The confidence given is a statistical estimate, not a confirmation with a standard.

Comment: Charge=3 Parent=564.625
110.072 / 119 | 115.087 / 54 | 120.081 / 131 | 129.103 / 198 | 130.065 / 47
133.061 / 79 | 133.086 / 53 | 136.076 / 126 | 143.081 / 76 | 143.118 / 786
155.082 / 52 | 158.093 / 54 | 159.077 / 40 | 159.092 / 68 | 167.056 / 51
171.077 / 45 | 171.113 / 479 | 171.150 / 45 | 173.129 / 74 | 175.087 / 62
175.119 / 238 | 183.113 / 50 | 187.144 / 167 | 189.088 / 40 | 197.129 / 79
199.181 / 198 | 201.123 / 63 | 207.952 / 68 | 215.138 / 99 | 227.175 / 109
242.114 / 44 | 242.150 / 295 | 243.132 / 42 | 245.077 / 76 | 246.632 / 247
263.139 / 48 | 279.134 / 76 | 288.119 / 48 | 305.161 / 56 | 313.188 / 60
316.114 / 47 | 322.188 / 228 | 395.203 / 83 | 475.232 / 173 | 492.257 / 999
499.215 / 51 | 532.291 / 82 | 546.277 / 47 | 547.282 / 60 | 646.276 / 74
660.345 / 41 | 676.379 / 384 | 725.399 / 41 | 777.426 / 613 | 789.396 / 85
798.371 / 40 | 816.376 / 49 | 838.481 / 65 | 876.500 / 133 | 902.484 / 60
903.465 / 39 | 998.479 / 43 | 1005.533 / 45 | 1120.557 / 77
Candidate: GIAASTADEVTIAPGYR
Probability: 0.99
Mods: none
Observed mass: 1690.853 Da
Order not fixed by the main ion series: G1-I2, S5-A7, I12-A13, G15-Y16
Peak assignments: 175.119 y1; 395.203 y3; 492.257 y4; 246.632 y4++; 676.379 y6; 777.426 y7; 876.500 y8; 1005.533 y9; 1120.557 y10; 171.113 b2; 242.150 b3; 313.188 b4; 816.376 b9; 158.093 y1-NH3; 475.232 y4-NH3; 798.371 b9-H2O; 998.479 b11-H2O; 143.118 a2; 115.087 int(AA-CO); 143.081 int(AA); 155.082 int(PG); 159.077 int(AS); 171.077 int(ST-H2O); 173.129 int(VT-CO); 183.113 int(VT-H2O); 187.144 int(TI-CO); 189.088 int(ST); 197.129 int(TI-H2O); 201.123 int(VT); 215.138 int(TI); 245.077 int(DE); 288.119 int(TAD); 316.114 int(ADE); 136.076 immonium Y

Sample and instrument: The proteins were cleaved with trypsin. Measured on Q Exactive (HCD).